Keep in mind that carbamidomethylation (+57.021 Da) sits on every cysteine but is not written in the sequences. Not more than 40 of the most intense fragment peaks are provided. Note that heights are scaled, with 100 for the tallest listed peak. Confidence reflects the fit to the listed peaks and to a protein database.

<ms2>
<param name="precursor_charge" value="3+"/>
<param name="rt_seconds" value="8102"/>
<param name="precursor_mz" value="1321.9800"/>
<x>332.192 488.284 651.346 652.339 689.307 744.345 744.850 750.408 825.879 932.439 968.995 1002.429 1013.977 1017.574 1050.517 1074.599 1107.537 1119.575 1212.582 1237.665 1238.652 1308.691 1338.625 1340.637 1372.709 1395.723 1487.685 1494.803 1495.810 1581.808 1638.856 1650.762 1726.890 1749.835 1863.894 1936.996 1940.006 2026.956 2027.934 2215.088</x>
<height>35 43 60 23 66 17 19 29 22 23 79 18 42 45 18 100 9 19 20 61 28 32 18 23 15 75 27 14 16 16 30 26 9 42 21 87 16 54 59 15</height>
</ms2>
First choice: YMGSHIPESPLQFYVNYPNSGSVSAYGPGLVYGVANK selected as M+1
Chance of being right: 0.90
Modifications: none
Monoisotopic mass: 3961.8985 Da
Matched intensity: 85%
Backbone bonds with an ion: 21 of 36
Protein match: Filamin-B (FLNB, O75369)
Organism: Homo sapiens
Residues the ladder does not order: Y1-I6, P7-S9, P10-L11, P18-S20, P28-L30, G33-V34, A35-K37
Labelled peaks:
y3	332.192
y5	488.284
y6	651.346
b6	689.307
b13^2	744.345
b13^2 iso1	744.850
y7	750.408
b14^2	825.879
b16^2	932.439
y20^2	968.995
b9	1002.429
b17^2	1013.977
y10	1017.574
y21^2	1050.517
y11	1074.599
y22^2	1107.537
b11	1212.582
y12	1237.665
y13	1308.691
b12	1340.637
y14	1395.723
b13	1487.685
y15	1494.803
y15 iso1	1495.810
y16	1581.808
y17	1638.856
b14	1650.762
b15	1749.835
b16	1863.894
y20	1936.996
b17	2026.956

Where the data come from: Organism(s): Homo sapiens. The sample: material: glioblastoma cell line cells. Fragmentation mode: HCD.